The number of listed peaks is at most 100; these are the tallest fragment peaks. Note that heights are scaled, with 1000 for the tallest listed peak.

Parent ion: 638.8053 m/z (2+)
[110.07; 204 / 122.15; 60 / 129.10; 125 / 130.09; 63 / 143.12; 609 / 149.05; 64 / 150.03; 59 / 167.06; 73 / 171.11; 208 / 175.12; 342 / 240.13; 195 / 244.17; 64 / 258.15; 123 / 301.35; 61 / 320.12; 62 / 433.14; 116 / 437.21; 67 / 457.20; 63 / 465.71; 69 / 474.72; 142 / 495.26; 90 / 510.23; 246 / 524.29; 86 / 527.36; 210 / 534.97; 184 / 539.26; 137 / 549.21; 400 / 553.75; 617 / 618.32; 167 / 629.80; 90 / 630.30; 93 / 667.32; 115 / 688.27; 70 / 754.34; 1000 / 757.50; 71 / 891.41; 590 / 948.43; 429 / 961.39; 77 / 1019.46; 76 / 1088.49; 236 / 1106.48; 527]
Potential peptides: {"GISAGHSQNSYR": "very strong, 99%"}
Mods: none | Elemental formula: C52H81N19O19 | Calculated mass: 1275.5956 Da | Mass error: +0.3 ppm | Share of listed intensity explained: 74% | Backbone bonds with an ion: 8 of 11 | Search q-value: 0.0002
Assigned peaks:
110.07	immonium H
143.12	a2
171.11	b2
175.12	y1
240.13	b3-H2O
258.15	b3
437.21	y7-H2O²⁺
465.71	y8-H2O²⁺
474.72	y8²⁺
510.23	y9²⁺
539.26	y4
553.75	y10²⁺
629.80	prec-H2O²⁺
630.30	prec-NH3²⁺
667.32	y5
754.34	y6
891.41	y7
948.43	y8
1019.46	y9
1088.49	y10-H2O
1106.48	y10

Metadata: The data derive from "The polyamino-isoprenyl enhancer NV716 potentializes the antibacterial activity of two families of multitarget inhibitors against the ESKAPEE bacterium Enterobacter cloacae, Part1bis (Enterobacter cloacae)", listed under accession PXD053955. Sample: Enterobacter cloacae. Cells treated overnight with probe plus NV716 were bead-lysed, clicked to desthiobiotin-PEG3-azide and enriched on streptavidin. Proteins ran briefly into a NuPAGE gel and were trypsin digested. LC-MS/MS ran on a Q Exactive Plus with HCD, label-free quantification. Sample conditions: strain: ATCC 23355; material: cell lysate; extract: streptavidin enrichment of click-labelled proteins. Peptides were generated by digestion with trypsin. Which instrument? Q Exactive Plus. Charge deconvolution was applied to those fragments whose charge was readable.